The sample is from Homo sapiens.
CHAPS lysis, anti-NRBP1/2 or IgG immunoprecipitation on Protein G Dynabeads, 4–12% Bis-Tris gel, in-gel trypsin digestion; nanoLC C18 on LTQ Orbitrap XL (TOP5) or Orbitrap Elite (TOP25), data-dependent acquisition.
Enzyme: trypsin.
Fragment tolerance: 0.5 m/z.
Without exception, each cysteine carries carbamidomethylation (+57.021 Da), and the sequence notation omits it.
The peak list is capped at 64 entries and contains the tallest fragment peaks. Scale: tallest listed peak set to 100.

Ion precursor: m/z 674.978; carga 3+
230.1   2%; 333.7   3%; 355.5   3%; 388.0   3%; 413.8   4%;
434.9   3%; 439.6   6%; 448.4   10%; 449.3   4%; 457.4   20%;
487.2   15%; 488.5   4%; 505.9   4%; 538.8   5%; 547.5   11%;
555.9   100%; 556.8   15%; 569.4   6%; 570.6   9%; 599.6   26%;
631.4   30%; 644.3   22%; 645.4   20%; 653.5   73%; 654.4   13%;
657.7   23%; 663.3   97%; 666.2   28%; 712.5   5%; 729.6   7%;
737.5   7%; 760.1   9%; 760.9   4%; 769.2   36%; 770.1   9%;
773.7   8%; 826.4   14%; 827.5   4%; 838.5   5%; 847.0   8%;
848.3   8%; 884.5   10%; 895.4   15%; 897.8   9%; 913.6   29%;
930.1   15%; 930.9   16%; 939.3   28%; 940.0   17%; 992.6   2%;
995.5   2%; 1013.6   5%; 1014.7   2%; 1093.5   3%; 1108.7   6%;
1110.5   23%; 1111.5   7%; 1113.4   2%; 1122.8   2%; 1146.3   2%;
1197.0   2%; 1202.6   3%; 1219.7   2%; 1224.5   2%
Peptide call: DNTRPGANSPEM(ox)W(kyn)SEAIK - 90%
Modifications: oxidation on M12 and oxidation to kynurenine on W13; Matched intensity: 50%; Organism: Homo sapiens; Residues the ladder does not order: D1-N2, T3-R4, P5-A7, W13-I17
Fragment assignments: 230.1 [b2]; 413.8 [b8 2+]; 448.4 [b9-H2O 2+]; 457.4 [b9 2+]; 487.2 [b4]; 505.9 [b10 2+]; 547.5 [y5 or y9-NH3 2+]; 555.9 [y9 2+]; 570.6 [b11 2+]; 599.6 [y10 2+]; 644.3 [b12 2+]; 712.5 [b7]; 737.5 [y6]; 769.2 [y14 2+]; 826.4 [b8]; 827.5 [b8 isotope]; 847.0 [b15 2+ or y15 2+]; 884.5 [y7]; 895.4 [b9-H2O]; 897.8 [y16 2+]; 913.6 [b9]; 930.1 [b17-H2O 2+]; 939.3 [b17 2+]; 1013.6 [y8]; 1014.7 [y8 isotope]; 1093.5 [y9-NH3]; 1110.5 [y9]; 1111.5 [y9 isotope]